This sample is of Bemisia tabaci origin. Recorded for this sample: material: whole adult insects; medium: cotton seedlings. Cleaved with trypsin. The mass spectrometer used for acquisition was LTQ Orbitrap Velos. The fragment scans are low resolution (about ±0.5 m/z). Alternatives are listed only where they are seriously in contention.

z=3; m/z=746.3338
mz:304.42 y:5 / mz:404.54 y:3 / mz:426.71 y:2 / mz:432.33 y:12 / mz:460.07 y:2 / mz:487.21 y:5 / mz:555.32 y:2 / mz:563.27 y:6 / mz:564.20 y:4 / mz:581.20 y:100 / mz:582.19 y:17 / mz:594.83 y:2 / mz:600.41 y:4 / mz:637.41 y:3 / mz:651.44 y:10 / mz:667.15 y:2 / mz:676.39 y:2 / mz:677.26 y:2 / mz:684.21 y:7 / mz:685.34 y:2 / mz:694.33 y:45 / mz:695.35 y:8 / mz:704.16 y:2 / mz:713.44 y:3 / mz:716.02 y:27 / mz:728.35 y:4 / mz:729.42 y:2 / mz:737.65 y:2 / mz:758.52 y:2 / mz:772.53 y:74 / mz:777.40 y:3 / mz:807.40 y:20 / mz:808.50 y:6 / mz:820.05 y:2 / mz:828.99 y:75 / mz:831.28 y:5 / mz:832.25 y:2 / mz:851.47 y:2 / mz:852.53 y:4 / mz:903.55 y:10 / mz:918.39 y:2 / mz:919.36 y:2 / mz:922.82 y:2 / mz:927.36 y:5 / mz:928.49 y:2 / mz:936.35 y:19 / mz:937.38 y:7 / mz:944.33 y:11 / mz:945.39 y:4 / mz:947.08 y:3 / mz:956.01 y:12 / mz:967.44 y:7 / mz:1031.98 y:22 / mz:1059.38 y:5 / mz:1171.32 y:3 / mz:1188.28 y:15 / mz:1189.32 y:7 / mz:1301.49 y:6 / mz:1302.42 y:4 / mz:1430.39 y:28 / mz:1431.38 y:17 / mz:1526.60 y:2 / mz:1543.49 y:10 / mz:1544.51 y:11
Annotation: 432.33 is y3 +QER, 581.20 is y4 +C[+45.9877], 694.33 is y5 +L, 807.40 is y6 +I, 936.35 is y7 +E, 777.40 is y12 2+, 956.01 is y16 2+, 684.21 is b6, 831.28 is b7 +F, 944.33 is b8 +I, 1059.38 is b9 +D, 1188.28 is b10 +E, 1301.49 is b11 +I, 651.44 is b11 2+, 1430.39 is b12 +E, 716.02 is b12 2+, 1543.49 is b13 +I, 772.53 is b13 2+, 828.99 is b14 2+ +L, 903.55 is b15 2+ +C[+45.9877], 967.44 is b16 2+ +Q, 1031.98 is b17 2+ +E, 563.27 is y4-H2O, 1171.32 is b10-NH3, 582.19 is y4 13C, 685.34 is b6 13C, 695.35 is y5 13C, 808.50 is y6 13C, 832.25 is b7 13C, 937.38 is y7 13C, 945.39 is b8 13C, 1189.32 is b10 13C, 1302.42 is b11 13C, 1431.38 is b12 13C, 1544.51 is b13 13C
First choice: YYGGNEFIDEIEILC[+45.9877]QER
Estimated confidence: 99%
Alternative assignments: -
Calculated monoisotopic mass: 2235.9817 Da; Intensity explained: 89%; Bonds covered: 13 of 17; Taxon: Bemisia tabaci; Residues whose order the peaks leave open: G3-E6